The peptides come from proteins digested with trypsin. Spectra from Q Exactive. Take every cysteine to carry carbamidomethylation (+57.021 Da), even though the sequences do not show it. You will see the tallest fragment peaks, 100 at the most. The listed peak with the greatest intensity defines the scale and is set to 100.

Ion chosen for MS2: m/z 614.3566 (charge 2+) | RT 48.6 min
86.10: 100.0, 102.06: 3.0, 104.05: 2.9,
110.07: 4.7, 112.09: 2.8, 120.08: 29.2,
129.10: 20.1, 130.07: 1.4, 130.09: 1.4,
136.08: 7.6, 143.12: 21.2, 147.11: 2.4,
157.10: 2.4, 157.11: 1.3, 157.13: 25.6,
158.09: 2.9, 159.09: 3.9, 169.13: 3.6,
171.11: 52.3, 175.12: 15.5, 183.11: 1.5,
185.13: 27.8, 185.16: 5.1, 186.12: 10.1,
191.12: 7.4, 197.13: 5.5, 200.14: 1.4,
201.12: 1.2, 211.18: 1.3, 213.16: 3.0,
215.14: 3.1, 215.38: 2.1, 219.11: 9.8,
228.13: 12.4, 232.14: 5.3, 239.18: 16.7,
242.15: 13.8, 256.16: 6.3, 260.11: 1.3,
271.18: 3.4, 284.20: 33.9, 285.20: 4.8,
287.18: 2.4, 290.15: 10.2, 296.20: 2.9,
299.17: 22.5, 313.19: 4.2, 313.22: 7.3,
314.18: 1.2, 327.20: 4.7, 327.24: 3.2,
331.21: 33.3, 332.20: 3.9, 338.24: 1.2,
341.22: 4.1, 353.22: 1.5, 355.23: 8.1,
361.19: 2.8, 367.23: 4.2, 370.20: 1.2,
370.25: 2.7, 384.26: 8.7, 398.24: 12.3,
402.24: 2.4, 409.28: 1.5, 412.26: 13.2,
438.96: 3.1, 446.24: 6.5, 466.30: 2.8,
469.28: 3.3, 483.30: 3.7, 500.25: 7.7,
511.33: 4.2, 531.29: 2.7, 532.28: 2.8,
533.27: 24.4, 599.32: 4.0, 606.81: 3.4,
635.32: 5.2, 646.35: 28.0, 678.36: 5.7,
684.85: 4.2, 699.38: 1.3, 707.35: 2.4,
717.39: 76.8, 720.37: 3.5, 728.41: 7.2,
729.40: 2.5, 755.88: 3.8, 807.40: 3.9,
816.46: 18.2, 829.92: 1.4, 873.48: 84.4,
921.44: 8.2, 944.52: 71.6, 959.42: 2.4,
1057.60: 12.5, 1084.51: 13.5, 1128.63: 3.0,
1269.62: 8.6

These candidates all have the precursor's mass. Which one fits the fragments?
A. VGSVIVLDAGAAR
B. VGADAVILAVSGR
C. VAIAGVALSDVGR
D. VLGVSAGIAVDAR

VAIAGVALSDVGR, candidate C. Per candidate, the matched b and y ions number 3 for A, 5 for B, 17 for C and 5 for D.

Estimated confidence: almost certain, 99%
Interpreted peaks: y1 at 175.12; y2 at 232.14; y3 at 331.21; y4 at 446.24; y5 at 533.27; y6 at 646.35; y7 at 717.39; y8 at 816.46; y9 at 873.48; y10 at 944.52; y11 at 1057.60; y12 at 1128.63; b2 at 171.11; b3 at 284.20; b4 at 355.23; b5 at 412.26; b6 at 511.33; y1-H2O at 157.11; y1-NH3 at 158.09; y3-NH3 at 314.18; y7-H2O at 699.38; a2 at 143.12; a4 at 327.24; a5 at 384.26; internal-GV-CO at 129.10; internal-GV at 157.10; internal-LS-H2O at 183.11; internal-LS at 201.12; internal-AGV at 228.13; internal-IAG at 242.15; internal-AIA at 256.16; internal-AGVA at 299.17; internal-AIAG at 313.19; internal-IAGV at 341.22; Imm-L/I at 86.10; Imm-R-NH3 at 112.09
Probable co-eluting peptide: IAFAAVGKYNEFENLR (3+, m/z 614.66): b2 at 185.13; y3 at 402.24; y4 at 531.29; y5 at 678.36; y6 at 807.40; y7 at 921.44; y8 at 1084.51; y10 at 1269.62